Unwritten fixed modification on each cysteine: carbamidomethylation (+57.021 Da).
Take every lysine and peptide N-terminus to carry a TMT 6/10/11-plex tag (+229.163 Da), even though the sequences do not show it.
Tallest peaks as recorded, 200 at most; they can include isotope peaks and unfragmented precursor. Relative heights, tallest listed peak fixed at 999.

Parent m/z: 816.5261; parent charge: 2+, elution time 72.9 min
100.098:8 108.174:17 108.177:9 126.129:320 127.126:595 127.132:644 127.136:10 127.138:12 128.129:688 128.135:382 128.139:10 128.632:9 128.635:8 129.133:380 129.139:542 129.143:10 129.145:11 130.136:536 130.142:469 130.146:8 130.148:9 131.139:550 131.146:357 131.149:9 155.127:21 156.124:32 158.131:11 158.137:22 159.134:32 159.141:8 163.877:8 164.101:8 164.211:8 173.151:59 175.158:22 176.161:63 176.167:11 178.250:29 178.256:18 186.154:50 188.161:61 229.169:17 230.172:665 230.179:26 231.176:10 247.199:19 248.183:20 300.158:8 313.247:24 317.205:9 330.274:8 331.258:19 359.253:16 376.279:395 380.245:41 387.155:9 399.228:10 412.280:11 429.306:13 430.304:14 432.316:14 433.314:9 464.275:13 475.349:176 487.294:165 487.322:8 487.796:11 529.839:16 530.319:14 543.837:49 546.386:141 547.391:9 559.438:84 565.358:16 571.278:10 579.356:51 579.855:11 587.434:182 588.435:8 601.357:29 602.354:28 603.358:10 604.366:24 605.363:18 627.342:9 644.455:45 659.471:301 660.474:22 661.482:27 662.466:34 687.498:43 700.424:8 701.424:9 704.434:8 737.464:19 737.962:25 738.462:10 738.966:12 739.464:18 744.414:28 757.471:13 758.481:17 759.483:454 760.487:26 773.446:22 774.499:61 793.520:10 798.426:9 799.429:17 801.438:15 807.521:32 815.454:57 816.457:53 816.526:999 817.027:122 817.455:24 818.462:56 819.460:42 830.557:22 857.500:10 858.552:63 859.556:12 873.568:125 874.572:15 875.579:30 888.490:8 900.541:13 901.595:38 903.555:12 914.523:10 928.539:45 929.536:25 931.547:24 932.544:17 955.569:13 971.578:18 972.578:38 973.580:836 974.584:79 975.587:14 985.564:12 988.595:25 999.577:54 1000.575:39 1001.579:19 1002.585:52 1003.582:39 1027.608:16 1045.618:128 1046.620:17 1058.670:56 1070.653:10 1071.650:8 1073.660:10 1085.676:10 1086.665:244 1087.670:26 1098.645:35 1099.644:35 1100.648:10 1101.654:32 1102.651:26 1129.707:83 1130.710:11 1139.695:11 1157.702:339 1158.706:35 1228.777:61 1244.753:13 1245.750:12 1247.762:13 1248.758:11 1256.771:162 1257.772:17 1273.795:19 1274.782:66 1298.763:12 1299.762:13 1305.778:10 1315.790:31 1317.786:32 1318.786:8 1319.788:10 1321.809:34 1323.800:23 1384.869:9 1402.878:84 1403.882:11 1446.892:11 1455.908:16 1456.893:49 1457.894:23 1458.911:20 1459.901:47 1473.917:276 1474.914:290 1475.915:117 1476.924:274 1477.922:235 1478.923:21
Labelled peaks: precursor^2 816.53, b5 973.58, reporter ion 128.13, tag ion 230.17, reporter ion 127.13, reporter ion 127.13, reporter ion 131.14, reporter ion 129.14, reporter ion 130.14, reporter ion 130.14, b3 759.48, y1 376.28, reporter ion 128.14, reporter ion 129.13, reporter ion 131.15, b7 1157.70, reporter ion 126.13, y4 659.47, b6 1086.67, b1 587.43, y2 475.35, b5^2 487.29, b8 1256.77, y3 546.39, y8 1045.62, y6 873.57, precursor^2+i 817.03, a1 559.44, a7 1129.71, b5+i 974.58, b4 858.55, y5 774.50, a8 1228.78, a6 1058.67, b7^2 579.36, b6^2 543.84, b2 644.46, b7+i 1158.71, precursor-H2O^2 807.52, b3+i 760.49, b6+i 1087.67, y7 988.60, y4+i 660.47, a4 830.56, y7-NH3 971.58, y8+i 1046.62, b8+i 1257.77, y8-H2O 1027.61, y1-NH3 359.25, y6+i 874.57, b5+2i 975.59, b5-H2O 955.57, y5-NH3 757.47, reporter ion 127.14, b4+i 859.56, b5^2+i 487.80, a7+i 1130.71, b7-H2O 1139.70, reporter ion 129.15, b7^2+i 579.86, VDLA internal 399.23, reporter ion 128.14, tag ion+i 231.18, reporter ion 129.14, reporter ion 127.14, GDVD internal 387.16, reporter ion 130.15, reporter ion 131.15, y3+i 547.39, DLA internal 300.16, reporter ion 130.15, b1+i 588.44
First choice: KGDVDLAVK
Conf.: almost certain, 99%
PTMs: only the fixed ones
Formula: C65[13C]12H133N14[15N]3O20
Calculated monoisotopic mass: 1631.0226 Da
Explained intensity: 75%
Backbone bonds with an ion: 8 of 8
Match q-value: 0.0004
Protein's organism: Desulfitobacterium hafniense
Neutral mass: 1631.038 Da
Order not fixed by the main ion series: none

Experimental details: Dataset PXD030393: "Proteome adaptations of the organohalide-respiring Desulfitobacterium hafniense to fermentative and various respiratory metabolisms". The origin of the sample is Desulfitobacterium hafniense DCB-2. The sample: strain: DCB-2; material: cells; extract: OFF-Gel peptide fraction; fraction: 06. The enzyme used for digestion was trypsin. The instrument was Orbitrap Fusion Lumos, and the fragmentation method was HCD.